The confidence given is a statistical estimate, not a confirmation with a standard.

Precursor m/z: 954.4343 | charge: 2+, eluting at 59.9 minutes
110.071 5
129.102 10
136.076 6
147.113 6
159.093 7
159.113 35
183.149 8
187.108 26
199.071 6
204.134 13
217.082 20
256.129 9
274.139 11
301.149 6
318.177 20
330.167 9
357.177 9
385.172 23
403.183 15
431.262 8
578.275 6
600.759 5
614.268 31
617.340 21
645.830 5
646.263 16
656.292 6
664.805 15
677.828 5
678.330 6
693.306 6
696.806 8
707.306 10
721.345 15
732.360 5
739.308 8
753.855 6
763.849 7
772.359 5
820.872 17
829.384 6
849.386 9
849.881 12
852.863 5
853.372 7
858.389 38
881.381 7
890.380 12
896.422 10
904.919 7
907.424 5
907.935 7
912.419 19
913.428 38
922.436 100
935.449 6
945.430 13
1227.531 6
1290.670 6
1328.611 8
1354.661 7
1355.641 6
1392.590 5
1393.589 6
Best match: SVSELPIM(+15.99)HQDWLNGK + a calcium ion in place of two protons (+37.947 Da) (site open) [85%]
Observed mass: 1906.854 Da
Peak annotations: immonium H (110.07) | y1-H2O (129.10) | y1 (147.11) | immonium W (159.09) | a2 (159.11) | b2 (187.11) | y2 (204.13) | b3-H2O (256.13) | b3 (274.14) | y3-NH3 (301.15) | y3 (318.18) | int. SEL (330.17) | b4-H2O (385.17) | b4 (403.18) | y4 (431.26) | y5 (617.34) | b11 2+ (646.26) | y11-CH4SO 2+ (664.81) | y11 2+ (696.81) | b12 2+ (739.31) | b14 2+ (852.86) | b14 2+ iso1 (853.37) | b15 2+ (881.38) | p-CH4SO 2+ (922.44) | p-H2O 2+ (945.43) | b11-CH4SO (1227.53) | y11-CH4SO (1328.61) | y11 (1392.59) | y11 iso1 (1393.59)

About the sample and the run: Sample organism: Drosophila melanogaster. The digestion used trypsin. Note that the data were acquired on Q Exactive with HCD fragmentation.